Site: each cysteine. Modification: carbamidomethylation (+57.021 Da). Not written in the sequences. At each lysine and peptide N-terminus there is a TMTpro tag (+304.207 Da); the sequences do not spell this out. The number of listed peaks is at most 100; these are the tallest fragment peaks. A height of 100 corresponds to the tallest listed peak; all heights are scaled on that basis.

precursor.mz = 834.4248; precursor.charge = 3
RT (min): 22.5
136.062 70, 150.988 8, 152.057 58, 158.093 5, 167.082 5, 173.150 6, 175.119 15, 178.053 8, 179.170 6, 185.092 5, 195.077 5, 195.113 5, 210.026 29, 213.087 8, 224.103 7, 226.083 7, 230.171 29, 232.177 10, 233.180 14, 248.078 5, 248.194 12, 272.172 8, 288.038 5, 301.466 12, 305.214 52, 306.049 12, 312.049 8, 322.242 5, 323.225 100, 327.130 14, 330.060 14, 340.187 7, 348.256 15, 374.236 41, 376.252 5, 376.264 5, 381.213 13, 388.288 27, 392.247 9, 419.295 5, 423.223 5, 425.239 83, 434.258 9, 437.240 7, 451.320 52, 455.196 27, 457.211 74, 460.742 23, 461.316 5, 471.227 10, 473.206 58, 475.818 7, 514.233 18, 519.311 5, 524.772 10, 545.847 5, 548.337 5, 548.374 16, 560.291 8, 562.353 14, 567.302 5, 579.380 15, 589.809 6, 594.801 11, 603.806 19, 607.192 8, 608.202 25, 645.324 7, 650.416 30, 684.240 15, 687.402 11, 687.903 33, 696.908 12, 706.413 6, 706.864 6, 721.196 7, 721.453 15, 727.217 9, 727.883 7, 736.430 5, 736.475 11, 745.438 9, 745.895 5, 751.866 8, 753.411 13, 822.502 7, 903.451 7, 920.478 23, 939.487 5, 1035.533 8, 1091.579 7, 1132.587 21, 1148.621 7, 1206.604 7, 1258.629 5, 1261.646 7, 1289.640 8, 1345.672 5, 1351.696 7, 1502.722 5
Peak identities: 305.214 intact tag | 434.258 b1 | 451.320 y1 | 460.742 b5++ | 524.772 b6++ | 560.291 b7++ | 579.380 y2 | 594.801 b8-H2O++ | 603.806 b8++ | 650.416 y3 | 721.453 y4 | 822.502 y5 | 903.451 b5-NH3 | 920.478 b5 | 1148.621 y8 | 1206.604 b8 | 1289.640 b9-CH4SO
Candidates, best first: {"ERNTDQASM[+15.9949]PDNTAAQK": "very high, 99%"}
Modified residues: oxidation on M9; Chemical formula: C89[13C]14H171N27[15N]4O38S; Theoretical neutral mass: 2500.2473 Da; Share of listed intensity explained: 20%; Bond coverage: 11 of 16; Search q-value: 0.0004; Precursor neutral mass: 2500.253 Da; Residues the ladder does not order: R2-D5, P10-N12

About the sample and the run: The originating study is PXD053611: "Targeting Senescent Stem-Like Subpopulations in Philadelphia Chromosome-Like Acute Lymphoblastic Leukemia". Sample source (organism): Mus musculus. Sample conditions: run type: fraction series; material: leukemia cells from xenograft; health: CRLF2-rearranged Ph-like B-cell acute lymphoblastic leukemia; treatment: ruxolitinib in vivo; extract: TiO2 phosphopeptide enrichment; mixed channels: ruxolitinib 0, 3, 7, 28, 56 days in two xenograft models; fraction: 17. Enzymatic digestion was performed using trypsin. These are HCD spectra acquired on Q Exactive HF.